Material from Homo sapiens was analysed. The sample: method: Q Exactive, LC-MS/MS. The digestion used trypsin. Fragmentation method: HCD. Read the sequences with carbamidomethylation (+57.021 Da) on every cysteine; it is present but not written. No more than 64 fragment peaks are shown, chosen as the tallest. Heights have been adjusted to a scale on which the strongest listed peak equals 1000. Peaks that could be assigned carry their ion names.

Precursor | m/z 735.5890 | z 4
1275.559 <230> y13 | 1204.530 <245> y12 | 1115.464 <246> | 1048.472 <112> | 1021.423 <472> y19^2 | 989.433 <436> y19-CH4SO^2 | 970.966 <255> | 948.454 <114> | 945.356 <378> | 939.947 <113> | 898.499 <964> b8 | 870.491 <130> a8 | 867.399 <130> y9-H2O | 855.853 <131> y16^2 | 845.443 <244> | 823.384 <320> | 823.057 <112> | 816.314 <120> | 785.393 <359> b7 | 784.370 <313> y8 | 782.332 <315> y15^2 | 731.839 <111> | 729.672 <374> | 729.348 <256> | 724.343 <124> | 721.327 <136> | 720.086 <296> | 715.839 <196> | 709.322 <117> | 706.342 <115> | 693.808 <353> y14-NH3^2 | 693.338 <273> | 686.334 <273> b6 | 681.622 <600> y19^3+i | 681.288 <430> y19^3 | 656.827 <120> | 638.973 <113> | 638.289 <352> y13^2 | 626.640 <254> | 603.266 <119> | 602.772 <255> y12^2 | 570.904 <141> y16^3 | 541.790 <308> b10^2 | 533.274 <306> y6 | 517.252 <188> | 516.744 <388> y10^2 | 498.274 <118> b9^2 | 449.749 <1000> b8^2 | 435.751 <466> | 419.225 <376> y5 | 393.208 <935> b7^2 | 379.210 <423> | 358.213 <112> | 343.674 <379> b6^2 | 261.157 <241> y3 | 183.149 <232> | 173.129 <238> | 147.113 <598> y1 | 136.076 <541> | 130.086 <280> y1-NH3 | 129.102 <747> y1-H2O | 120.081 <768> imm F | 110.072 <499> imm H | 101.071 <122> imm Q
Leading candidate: GSTFHRVIPSFM(ox)CQAGDFTNHNGTGGK - 0.99
Theoretical neutral mass: 2938.3239 Da
Matched intensity: 66%
Backbone bonds with an ion: 15 of 26